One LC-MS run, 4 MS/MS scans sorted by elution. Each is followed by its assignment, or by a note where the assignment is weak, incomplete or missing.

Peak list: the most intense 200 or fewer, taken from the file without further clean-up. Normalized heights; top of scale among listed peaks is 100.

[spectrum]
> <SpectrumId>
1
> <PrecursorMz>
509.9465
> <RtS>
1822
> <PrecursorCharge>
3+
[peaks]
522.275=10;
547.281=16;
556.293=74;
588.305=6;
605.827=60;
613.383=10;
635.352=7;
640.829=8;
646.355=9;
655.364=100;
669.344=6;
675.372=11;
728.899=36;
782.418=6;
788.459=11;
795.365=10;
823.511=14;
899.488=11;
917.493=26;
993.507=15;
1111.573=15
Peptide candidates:
#1 AFVVH[Carbamidomethyl]ELKDDLGK 75%
#2 something else 25%
Annotation:
522.275 internal VVH[Carbamidomethyl]E
547.281 y5
556.293 y9 2+
605.827 y10 2+
646.355 y11-H2O 2+
655.364 y11 2+
675.372 y6
728.899 y12 2+
788.459 y7
899.488 y8-H2O
917.493 y8
1111.573 y9

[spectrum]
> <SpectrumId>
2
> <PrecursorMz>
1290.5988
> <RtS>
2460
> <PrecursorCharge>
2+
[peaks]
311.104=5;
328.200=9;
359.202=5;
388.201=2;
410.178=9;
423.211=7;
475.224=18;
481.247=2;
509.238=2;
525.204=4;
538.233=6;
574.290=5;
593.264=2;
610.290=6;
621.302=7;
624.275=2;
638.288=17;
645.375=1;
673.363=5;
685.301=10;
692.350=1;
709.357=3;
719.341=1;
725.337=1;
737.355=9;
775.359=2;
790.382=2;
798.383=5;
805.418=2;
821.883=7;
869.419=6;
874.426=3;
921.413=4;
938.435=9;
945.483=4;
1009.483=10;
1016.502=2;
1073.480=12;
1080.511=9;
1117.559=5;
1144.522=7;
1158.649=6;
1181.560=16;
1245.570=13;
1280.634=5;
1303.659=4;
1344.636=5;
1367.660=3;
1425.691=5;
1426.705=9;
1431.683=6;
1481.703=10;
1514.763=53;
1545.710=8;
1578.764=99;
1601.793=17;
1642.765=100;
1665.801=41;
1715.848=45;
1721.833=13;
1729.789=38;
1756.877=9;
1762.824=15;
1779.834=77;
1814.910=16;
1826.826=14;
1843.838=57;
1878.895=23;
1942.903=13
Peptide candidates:
#1 DIVM[Oxidation]YVNSPGGSVTAGM[Dioxidation]AIFDTMR 30%
#2 DIVM[Oxidation]YVNSPGGSVTAGMAIFDTM[Dioxidation]R 10%
#3 something else 60%
Annotation for the first candidate:
410.178 internal VM[Oxidation]Y
475.224 b4
574.290 b5-CH4SO
610.290 a5
638.288 b5
673.363 b6-CH4SO
709.357 a6
719.341 b6-H2O
737.355 b6
821.883 y16 2+
921.413 b8-NH3
938.435 b8
1073.480 y9
1144.522 y10
1245.570 y11
1344.636 y12
1431.683 y13
1545.710 y15
1642.765 y16
1729.789 y17
1826.826 y18-NH3
1843.838 y18
1942.903 y19

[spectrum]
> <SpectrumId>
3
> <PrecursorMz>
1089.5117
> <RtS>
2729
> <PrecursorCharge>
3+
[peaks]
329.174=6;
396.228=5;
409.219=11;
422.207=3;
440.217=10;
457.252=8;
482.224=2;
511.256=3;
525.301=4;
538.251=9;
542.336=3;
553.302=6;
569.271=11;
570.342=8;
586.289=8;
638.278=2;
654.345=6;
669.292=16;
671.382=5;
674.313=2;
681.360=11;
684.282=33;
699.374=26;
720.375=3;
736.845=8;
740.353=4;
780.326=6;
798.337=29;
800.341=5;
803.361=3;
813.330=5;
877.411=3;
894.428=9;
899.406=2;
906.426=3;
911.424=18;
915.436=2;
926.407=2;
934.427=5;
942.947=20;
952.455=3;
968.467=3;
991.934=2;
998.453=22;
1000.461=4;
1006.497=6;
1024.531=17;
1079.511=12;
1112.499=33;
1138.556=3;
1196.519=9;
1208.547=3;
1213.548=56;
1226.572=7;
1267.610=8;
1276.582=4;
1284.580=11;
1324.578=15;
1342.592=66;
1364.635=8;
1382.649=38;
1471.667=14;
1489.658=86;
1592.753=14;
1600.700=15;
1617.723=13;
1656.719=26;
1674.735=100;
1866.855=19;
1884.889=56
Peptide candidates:
#1 AGLSQIEPDINEDPIGQFETNSIEMEDFK 99%
Annotation:
396.228 internal PIGQ
440.217 b5-NH3
457.252 b5
538.251 y4
553.302 b6-NH3
669.292 y5
681.360 b7-H2O
684.282 internal PDINED
699.374 b7
780.326 y6-H2O
798.337 y6
800.341 y13-H2O 2+
894.428 y15 2+
911.424 y7
934.427 y16-NH3 2+
942.947 y16 2+
991.934 y17-NH3 2+
998.453 y8
1000.461 y17 2+
1024.531 b10
1112.499 y9
1138.556 b11
1196.519 y10-NH3
1213.548 y10
1267.610 b12
1284.580 y22 2+
1324.578 y11-H2O
1342.592 y11
1364.635 b13-H2O
1382.649 b13
1471.667 y12-H2O
1489.658 y12
1600.700 y13-NH3
1617.723 y13
1656.719 y14-H2O
1674.735 y14
1866.855 y16-H2O
1884.889 y16

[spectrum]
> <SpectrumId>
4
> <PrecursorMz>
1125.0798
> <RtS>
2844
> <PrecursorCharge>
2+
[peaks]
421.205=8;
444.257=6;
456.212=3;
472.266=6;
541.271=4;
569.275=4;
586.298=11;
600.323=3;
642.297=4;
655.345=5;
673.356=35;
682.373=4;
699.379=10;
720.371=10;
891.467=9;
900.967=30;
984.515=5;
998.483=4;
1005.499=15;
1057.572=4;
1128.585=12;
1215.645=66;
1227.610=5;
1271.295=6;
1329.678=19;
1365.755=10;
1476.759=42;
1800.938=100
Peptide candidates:
#1 EVGYPGGIFNPLNFAPTQEAK 90%
Annotation:
456.212 internal PTQE
586.298 internal PGGIFN
642.297 b7-H2O
655.345 y6-H2O
673.356 y6
891.467 y8
900.967 y17 2+
1005.499 y9
1215.645 y11
1227.610 b12-NH3
1329.678 y12
1476.759 y13
1800.938 y17

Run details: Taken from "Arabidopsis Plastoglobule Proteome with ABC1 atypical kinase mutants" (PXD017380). The sample was prepared from Arabidopsis thaliana. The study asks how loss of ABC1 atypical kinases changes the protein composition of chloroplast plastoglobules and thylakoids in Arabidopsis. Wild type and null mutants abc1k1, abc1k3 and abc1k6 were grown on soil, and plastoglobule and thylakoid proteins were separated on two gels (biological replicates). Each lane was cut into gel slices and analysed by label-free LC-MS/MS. Sample details: strain: Col-0; time: 2.5 weeks growth; medium: soil, 16 hour photoperiod. The proteins were cleaved with trypsin. The instrument in this experiment was Q Exactive.